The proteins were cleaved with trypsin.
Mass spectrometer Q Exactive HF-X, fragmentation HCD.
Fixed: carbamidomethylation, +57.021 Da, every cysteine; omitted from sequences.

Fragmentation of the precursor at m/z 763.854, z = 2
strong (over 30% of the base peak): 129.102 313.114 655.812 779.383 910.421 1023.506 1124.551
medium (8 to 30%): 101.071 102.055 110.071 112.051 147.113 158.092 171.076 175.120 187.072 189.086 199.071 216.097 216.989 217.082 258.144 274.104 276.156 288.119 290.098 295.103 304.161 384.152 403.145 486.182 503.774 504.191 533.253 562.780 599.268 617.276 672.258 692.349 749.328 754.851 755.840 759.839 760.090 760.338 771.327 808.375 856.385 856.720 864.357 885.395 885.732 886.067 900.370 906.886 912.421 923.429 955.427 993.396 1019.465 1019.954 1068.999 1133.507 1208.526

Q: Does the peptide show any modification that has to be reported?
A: No reportable modification.

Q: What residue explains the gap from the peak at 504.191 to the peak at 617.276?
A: The interval measures 113.085 and matches leucine or isoleucine (L/I), residue mass 113.084.

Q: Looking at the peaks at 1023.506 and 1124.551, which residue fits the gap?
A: Subtraction gives 101.045, which matches the residue mass of threonine (T) (101.048).

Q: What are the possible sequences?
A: SEGETIMSSNMGKR
Confidence: almost certain
Alternatives: none in contention

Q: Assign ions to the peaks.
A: 102.055 -> imm(E), 158.092 -> y1-NH3, 175.120 -> y1, 189.086 -> a2, 199.071 -> b2-H2O, 217.082 -> b2, 274.104 -> b3, 288.119 -> int GET, 403.145 -> b4, 486.182 -> b5-H2O, 504.191 -> b5, 562.780 -> y10^2, 599.268 -> b6-H2O, 617.276 -> b6, 655.812 -> y12^2, 692.349 -> y6, 754.851 -> p-H2O^2, 779.383 -> y7, 910.421 -> y8, 1023.506 -> y9, 1124.551 -> y10

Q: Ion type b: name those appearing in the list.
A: b2, b3, b4, b5 and b6.